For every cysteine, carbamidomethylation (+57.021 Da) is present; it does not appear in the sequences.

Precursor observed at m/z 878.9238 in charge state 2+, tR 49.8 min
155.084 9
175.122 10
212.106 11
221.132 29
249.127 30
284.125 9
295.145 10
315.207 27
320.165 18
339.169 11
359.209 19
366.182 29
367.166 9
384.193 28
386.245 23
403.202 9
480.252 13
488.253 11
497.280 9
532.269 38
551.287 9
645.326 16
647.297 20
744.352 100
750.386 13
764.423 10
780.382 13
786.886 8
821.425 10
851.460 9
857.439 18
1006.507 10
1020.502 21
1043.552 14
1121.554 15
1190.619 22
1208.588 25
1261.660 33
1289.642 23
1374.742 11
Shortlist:
  TFATQSTYLPN[+0.9840]GNWR (prob. 90%)
Molecular formula: C79H113N21O25 | Calculated monoisotopic mass: 1755.8216 Da | Precursor error: +6.5 ppm | Explained intensity: 44% | Bond coverage: 10 of 14 | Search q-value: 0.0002 | Order not fixed by the main ion series: T1-F2, T4-Q5, G12-W14
Peaks accounted for:
ion	m/z
y(1)	175.122
a(2)	221.132
b(2)	249.127
b(3)	320.165
b(4)-H2O	403.202
y(4)	532.269
y(5)	647.297
y(6)	744.352
y(7)	857.439
y(8)	1020.502
y(9)	1121.554
y(10)	1208.588

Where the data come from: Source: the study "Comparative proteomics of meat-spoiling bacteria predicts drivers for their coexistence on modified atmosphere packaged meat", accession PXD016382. Sample conditions: material: bacterial cells; medium: meat simulation medium; time: exponential growth phase. The sample was digested using trypsin. Data were collected with HCD fragmentation on Q Exactive HF-X.